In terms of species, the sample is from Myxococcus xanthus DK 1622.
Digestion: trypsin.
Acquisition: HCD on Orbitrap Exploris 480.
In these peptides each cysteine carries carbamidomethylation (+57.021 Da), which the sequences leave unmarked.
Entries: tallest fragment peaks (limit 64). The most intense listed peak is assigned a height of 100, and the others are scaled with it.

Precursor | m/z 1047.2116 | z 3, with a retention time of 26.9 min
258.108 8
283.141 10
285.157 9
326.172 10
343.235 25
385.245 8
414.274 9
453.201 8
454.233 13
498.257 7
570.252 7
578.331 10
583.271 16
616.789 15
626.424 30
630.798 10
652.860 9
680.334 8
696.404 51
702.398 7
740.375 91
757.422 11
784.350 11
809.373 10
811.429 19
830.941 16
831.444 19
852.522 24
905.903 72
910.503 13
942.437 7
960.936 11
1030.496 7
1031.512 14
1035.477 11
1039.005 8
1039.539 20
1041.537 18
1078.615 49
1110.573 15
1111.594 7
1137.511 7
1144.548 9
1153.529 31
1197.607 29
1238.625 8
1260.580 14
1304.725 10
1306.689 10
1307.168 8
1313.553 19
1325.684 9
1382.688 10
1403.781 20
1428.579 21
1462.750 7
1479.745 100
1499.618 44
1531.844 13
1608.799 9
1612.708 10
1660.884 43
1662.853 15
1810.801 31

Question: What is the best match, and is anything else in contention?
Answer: LTGIKLPEPEPEVQEPGGASAEVDPNAAPVK
Conf.: 0.99

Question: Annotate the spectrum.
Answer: 1479.745 y16, 740.375 y16++, 696.404 y7, 1078.615 b10, 1660.884 b15, 626.424 b6, 1197.607 y12, 343.235 y3, 852.522 b8, 1039.539 y10, 1403.781 b13, 831.444 b15++ M+1, 811.429 y8, 1041.537 prec-NH3+++, 583.271 internal-PEVQE, 830.941 b15++, 1110.573 y11, 1031.512 y21++, 910.503 y9, 454.233 internal-PEVQ, 1531.844 b14, 757.422 b14-H2O++, 283.141 internal-PNA, 1382.688 y15, 1304.725 b12, 326.172 internal-PEV, 1325.684 y14, 1144.548 y23++, 652.860 b12++, 414.274 y4, 1608.799 y17, 258.108 internal-QE, 385.245 b4, 453.201 internal-PEPE, 702.398 b13++

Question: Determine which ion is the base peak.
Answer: m/z 1479.745, ion y16, the last 16 residues (PGGASAEVDPNAAPVK), charge 1+.

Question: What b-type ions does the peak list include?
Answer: b4, b6, b8, b10, b12, b13, b14 and b15.

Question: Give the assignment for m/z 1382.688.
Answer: Identity of m/z 1382.688: y15 - the last 15 residues (GGASAEVDPNAAPVK), charge 1+.

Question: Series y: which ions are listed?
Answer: y3, y4, y7, y8, y9, y10, y11, y12, y14, y15, y16, y17, y21 and y23.